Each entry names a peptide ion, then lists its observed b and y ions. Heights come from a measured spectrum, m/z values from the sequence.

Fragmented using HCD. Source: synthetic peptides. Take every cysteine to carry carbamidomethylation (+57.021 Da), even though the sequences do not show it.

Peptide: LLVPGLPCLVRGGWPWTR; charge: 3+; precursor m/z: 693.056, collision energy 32
876.462 | 999 y15^2
742.883 | 297 y12^2
227.175 | 260 b2
827.935 | 133 y14^2
925.996 | 101 y16^2
175.119 | 29 y1
799.425 | 25 y13^2
326.244 | 23 b3
982.538 | 14 y17^2
859.421 | 11 y7
694.356 | 9 y11^2
559.299 | 8 y4
614.341 | 5 y10^2
1227.675 | 4 y10

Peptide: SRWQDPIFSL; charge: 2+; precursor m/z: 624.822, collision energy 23
883.442 | 999 b7
1030.510 | 863 b8
219.134 | 664 y2
559.275 | 418 b9^2
515.759 | 354 b8^2
366.202 | 317 y3
673.305 | 247 b5
576.339 | 118 y5
1117.542 | 110 b9
442.225 | 89 b7^2
132.102 | 81 y1
385.683 | 70 b6^2
558.278 | 66 b4
770.358 | 59 b6
691.366 | 50 y6
1005.504 | 35 y8
244.140 | 23 b2
430.220 | 16 b3

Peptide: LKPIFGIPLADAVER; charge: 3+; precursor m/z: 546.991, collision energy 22
435.738 | 999 y8^2
769.497 | 318 b7
870.468 | 203 y8
589.294 | 152 y5
660.331 | 131 y6
699.393 | 117 y13^2
656.413 | 62 b6
433.779 | 47 b8^2
385.252 | 43 b7^2
773.415 | 42 y7
525.839 | 39 b10^2
490.321 | 35 b9^2
403.230 | 32 y3
474.267 | 30 y4
330.669 | 29 y6^2
242.186 | 28 b2

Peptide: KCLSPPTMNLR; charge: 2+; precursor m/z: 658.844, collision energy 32
828.440 | 999 y7
915.472 | 567 y8
1028.556 | 473 y9
1188.586 | 366 y10
731.387 | 158 y6
289.133 | 142 b2
489.249 | 124 b4
414.723 | 112 y7^2
402.217 | 68 b3
175.119 | 47 y1
366.197 | 20 y6^2
634.334 | 18 y5
533.286 | 17 y4
784.402 | 16 b7
586.302 | 16 b5
288.203 | 16 y2
594.797 | 10 y10^2
1142.570 | 6 b10
458.239 | 5 y8^2

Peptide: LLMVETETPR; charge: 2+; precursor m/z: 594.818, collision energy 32
962.461 | 999 y8
732.352 | 734 y6
831.421 | 691 y7
227.175 | 594 b2
603.310 | 379 y5
175.119 | 156 y1
1075.545 | 153 y9
358.216 | 137 b3
373.219 | 85 y3
502.262 | 81 y4
272.172 | 75 y2

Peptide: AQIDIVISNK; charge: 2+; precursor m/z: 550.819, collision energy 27
901.535 | 999 y8
200.103 | 786 b2
788.451 | 577 y7
560.340 | 205 y5
348.188 | 182 y3
461.272 | 158 y4
673.424 | 146 y6
313.187 | 82 b3
428.214 | 79 b4
640.366 | 49 b6
541.298 | 41 b5
261.156 | 35 y2
515.301 | 30 y9^2
147.113 | 29 y1
451.271 | 14 y8^2
753.451 | 13 b7
840.483 | 9 b8

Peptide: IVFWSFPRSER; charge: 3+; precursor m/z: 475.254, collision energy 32
606.301 | 999 y9^2
655.836 | 244 y10^2
532.767 | 223 y8^2
439.728 | 117 y7^2
213.160 | 90 b2
175.119 | 89 y1
878.448 | 19 y7
322.677 | 17 y5^2
396.212 | 15 y6^2
644.347 | 14 y5
391.194 | 10 y3
1064.527 | 6 y8
360.228 | 4 b3
791.416 | 4 y6
304.162 | 3 y2
547.295 | 2 y4

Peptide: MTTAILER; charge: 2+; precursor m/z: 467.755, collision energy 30
702.414 | 999 y6
803.462 | 487 y7
601.367 | 417 y5
530.330 | 384 y4
417.246 | 259 y3
233.095 | 179 b2
175.119 | 123 y1
304.162 | 57 y2
405.180 | 18 b4
334.143 | 17 b3
351.711 | 7 y6^2
402.235 | 6 y7^2
265.668 | 5 y4^2

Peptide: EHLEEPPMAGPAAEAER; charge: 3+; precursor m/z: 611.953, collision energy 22
372.188 | 999 y7^2
743.368 | 662 y7
400.698 | 514 y8^2
416.695 | 470 b7^2
800.390 | 458 y8
517.734 | 368 b9^2
871.427 | 340 y9
1091.483 | 308 b10
546.245 | 286 b10^2
735.331 | 274 b6
963.424 | 255 b8
638.278 | 238 b5
482.216 | 233 b8^2
1034.461 | 214 b9
575.278 | 205 y5
436.217 | 199 y9^2
598.790 | 191 y12^2
504.241 | 170 y4
368.169 | 155 b6^2
646.315 | 109 y6
630.290 | 85 b12^2
550.264 | 67 y11^2
1002.467 | 60 y10
594.771 | 53 b11^2
509.235 | 52 b4
375.199 | 47 y3
665.808 | 47 b13^2
267.109 | 27 b2
1099.520 | 21 y11
730.330 | 20 b14^2
175.119 | 20 y1
380.193 | 19 b3
304.162 | 13 y2
832.384 | 8 b7

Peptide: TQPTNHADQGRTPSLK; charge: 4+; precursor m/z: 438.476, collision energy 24
507.930 | 999 y14^3
230.114 | 126 b2
443.759 | 40 y8^2
662.342 | 26 y12^2
536.791 | 24 y10^2
475.580 | 22 y13^3
712.866 | 20 y13^2
605.320 | 19 y11^2
147.113 | 17 y1
441.897 | 12 y12^3
501.272 | 10 y9^2
679.316 | 7 b6
403.883 | 4 y11^3
542.257 | 3 b5
260.197 | 2 y2
746.350 | 1 b14^2
340.162 | 1 b6^2

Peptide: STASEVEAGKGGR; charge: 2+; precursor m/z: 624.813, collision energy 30
674.358 | 999 y7
773.426 | 818 y8
530.773 | 817 y11^2
545.315 | 571 y6
989.501 | 540 y10
1060.538 | 514 y11
902.469 | 452 y9
495.254 | 449 y10^2
474.278 | 333 y5
581.297 | 247 y12^2
189.087 | 227 b2
289.162 | 170 y3
476.199 | 159 b5
260.124 | 135 b3
347.156 | 115 b4
451.738 | 87 y9^2
387.217 | 82 y8^2
575.267 | 77 b6
337.683 | 71 y7^2
175.119 | 67 y1

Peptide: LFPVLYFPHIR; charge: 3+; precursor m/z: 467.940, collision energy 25
571.329 | 999 y9^2
522.315 | 443 y4
473.269 | 412 y7^2
945.531 | 404 y7
261.160 | 362 b2
832.446 | 304 y6
669.383 | 203 y5
416.727 | 135 y6^2
522.803 | 119 y8^2